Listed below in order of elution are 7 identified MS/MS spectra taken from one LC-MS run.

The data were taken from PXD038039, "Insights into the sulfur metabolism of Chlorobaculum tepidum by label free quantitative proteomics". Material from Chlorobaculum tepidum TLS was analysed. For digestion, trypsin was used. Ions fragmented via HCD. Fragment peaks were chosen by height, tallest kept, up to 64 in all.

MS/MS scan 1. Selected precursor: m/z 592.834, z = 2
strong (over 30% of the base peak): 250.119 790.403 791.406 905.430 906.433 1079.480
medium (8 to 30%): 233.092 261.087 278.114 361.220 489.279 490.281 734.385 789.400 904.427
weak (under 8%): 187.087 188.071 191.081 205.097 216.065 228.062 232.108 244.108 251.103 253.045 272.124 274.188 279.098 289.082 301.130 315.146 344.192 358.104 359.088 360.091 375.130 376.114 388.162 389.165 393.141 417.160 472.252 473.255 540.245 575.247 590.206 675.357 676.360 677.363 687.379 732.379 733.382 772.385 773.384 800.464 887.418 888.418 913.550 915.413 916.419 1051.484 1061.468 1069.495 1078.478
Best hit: EAALLQQQGVK, probability 90%
Chemical formula: C51H89N15O17
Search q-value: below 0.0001
Residues whose order the peaks leave open: E1-A3, Q6-K11
Fragment annotation:
272.124: b3
344.192: y6(2+)
687.379: y6
800.464: y7
913.550: y8

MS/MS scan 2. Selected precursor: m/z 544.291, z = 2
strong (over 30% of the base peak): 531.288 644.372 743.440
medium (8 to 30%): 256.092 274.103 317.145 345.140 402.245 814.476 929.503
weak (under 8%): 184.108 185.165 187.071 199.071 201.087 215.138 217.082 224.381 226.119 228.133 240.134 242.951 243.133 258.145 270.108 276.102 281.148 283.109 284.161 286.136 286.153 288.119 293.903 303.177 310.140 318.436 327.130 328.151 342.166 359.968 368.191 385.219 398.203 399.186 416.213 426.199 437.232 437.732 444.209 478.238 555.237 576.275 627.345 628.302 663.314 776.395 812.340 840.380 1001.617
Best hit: GTDAVLEVQR, probability 99%
Chemical formula: C45H78N14O17
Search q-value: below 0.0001
Residues whose order the peaks leave open: G1-T2, Q9-R10
Fragment annotation:
187.071: int(DA)
199.071: int(TD-18)
215.138: int(LE-28)
217.082: int(TD)
228.133: int(VQ)
243.133: int(LE)
256.092: b3-18
270.108: int(TDA-18)
274.103: b3
286.153: y2-17
288.119: int(TDA)
303.177: y2
317.145: a4
327.130: b4-18
345.140: b4
385.219: y3-17
402.245: y3
416.213: a5
426.199: b5-18
444.209: b5
531.288: y4
627.345: y5-17
644.372: y5
743.440: y6
814.476: y7
929.503: y8

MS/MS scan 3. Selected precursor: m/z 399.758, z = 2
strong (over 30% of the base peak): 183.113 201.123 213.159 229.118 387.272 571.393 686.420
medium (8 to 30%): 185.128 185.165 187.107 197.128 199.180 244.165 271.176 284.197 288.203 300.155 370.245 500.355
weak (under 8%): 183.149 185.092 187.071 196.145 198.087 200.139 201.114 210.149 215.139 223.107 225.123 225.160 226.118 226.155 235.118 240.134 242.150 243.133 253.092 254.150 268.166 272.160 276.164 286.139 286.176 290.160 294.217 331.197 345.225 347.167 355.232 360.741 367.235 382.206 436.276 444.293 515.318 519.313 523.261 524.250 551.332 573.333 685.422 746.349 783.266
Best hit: LGIALSPK, probability 90%
Chemical formula: C37H67N9O10
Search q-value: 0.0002
Residues whose order the peaks leave open: G2-I3, P7-K8
Fragment annotation:
226.155: y2-18
244.165: y2
284.197: b3
331.197: y3
355.232: b4
515.318: y5
685.422: y7
Likely interfering peptide: LDALVLR [z=2] - b2 229.118, y2 288.203, b3 300.155, y3 387.272, y4 500.355, y5 571.393, y6 686.420

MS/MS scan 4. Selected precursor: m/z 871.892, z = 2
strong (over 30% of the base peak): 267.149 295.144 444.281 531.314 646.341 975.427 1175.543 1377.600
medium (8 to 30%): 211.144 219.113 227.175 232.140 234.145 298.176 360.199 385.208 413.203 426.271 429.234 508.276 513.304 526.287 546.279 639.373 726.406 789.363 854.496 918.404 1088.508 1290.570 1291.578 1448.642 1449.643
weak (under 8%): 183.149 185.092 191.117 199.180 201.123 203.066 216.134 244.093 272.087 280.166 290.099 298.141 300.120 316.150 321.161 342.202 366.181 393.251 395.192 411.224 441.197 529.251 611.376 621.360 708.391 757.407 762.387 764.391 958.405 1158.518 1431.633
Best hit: FFASDSLGENEWQGR, probability 99%
Chemical formula: C77H107N21O26
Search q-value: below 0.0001
Residues whose order the peaks leave open: N10-E11, G14-R15
Fragment annotation:
191.117: int(FA-28)
201.123: int(SL)
203.066: int(SD)
219.113: int(FA)
232.140: y2
244.093: int(EN)
267.149: a2
272.087: int(SDS-18)
290.099: int(SDS)
295.144: b2
298.141: int(DSL-18)
316.150: int(DSL)
360.199: y3
366.181: b3
529.251: y4-17
546.279: y4
789.363: y6
918.404: y7
958.405: y8-17
975.427: y8
1088.508: y9
1158.518: y10-17
1175.543: y10
1290.570: y11
1291.578: y11 13C
1377.600: y12
1448.642: y13
1449.643: y13 13C

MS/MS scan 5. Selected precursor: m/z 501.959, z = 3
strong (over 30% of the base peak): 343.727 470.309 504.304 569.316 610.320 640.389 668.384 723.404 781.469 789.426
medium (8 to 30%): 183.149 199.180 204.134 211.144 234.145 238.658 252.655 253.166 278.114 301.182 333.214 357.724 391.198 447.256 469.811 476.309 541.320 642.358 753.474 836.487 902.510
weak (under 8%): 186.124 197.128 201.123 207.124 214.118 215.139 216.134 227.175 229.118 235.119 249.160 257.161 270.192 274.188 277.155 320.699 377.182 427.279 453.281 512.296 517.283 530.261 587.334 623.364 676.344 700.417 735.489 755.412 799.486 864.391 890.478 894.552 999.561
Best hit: RQGIGGVLLYNVSK, probability 99%
Chemical formula: C67H114N20O19
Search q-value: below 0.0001
Residues whose order the peaks leave open: R1-G5, S13-K14
Fragment annotation:
214.118: int(GGV)
216.134: y2-18
234.145: y2
333.214: y3
377.182: int(YNV)
391.198: int(LYN)
447.256: y4
512.296: b5
541.320: a6
569.316: b6
610.320: y5
640.389: a7
668.384: b7
723.404: y6
753.474: a8
781.469: b8
836.487: y7
894.552: b9
Likely interfering peptide: IRPHPLFGDPVVR [z=3] - b2 270.192, y2 274.188, y4 470.309, b4 504.304, y6 642.358, y7 789.426, y8 902.510, y9 999.561

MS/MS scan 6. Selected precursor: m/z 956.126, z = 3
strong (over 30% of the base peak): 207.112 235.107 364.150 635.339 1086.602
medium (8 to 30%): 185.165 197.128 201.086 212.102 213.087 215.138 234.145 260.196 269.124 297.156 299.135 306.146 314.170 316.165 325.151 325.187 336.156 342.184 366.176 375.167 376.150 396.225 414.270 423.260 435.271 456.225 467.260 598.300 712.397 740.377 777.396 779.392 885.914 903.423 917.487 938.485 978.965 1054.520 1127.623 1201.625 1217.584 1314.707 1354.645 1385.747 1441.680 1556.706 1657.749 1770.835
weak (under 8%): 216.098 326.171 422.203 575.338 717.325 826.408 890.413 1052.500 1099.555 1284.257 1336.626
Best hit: YAELGASAFSVLTDSHYFQGSPDYLK, probability 99%
Chemical formula: C132H188N30O42
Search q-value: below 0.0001
Residues whose order the peaks leave open: Y1-A2, L4-A8, S10-V11, F18-Q19, G20-S21, P22-D23, L25-K26
Fragment annotation:
197.128: int(LT-18)
201.086: int(AE)
207.112: a2
213.087: int(PD)
215.138: int(LT)
216.098: int(GAS)
235.107: b2
260.196: y2
306.146: int(SAF)
314.170: int(AEL)
336.156: a3
364.150: b3
376.150: int(PDY)
423.260: y3
635.339: y5
779.392: y7
885.914: y15(2+)
978.965: y17(2+)
1052.500: y18(2+)
1054.520: y9
1217.584: y10
1336.626: y11-18
1354.645: y11
1441.680: y12
1556.706: y13
1657.749: y14
1770.835: y15
Likely interfering peptide: MPLNAAIDPVLSDIDLSK [z=2] - y2 234.145, b3 342.184, b4 456.225, y5 575.338, b6 598.300, y7 777.396, b8 826.408, y10 1086.602, y11 1201.625, y12 1314.707, y13 1385.747

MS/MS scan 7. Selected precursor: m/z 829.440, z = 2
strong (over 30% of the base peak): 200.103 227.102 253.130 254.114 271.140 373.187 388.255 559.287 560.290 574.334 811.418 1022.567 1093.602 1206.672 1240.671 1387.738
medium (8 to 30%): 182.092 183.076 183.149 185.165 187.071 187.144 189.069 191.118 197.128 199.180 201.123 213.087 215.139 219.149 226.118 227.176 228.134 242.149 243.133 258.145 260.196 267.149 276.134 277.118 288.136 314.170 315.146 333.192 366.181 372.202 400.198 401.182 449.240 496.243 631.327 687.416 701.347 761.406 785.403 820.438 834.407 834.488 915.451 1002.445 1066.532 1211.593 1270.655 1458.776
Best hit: QAAFFASTFLWGAIK, probability 99%
Chemical formula: C82H116N18O19
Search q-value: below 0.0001
Residues whose order the peaks leave open: Q1-A2, S7-T8, G12-A13, I14-K15
Fragment annotation:
182.092: b2-18
183.076: b2-17
200.103: b2
242.149: int(GAI)
253.130: b3-18
254.114: b3-17
260.196: y2
271.140: b3
315.146: int(WGA)
366.181: int(AFF)
388.255: y4
400.198: b4-18
401.182: b4-17
449.240: int(STFL)
574.334: y5
687.416: y6
820.438: p-18(2+)
834.488: y7
1022.567: y9
1066.532: b10-18
1093.602: y10
1240.671: y11
1387.738: y12
1458.776: y13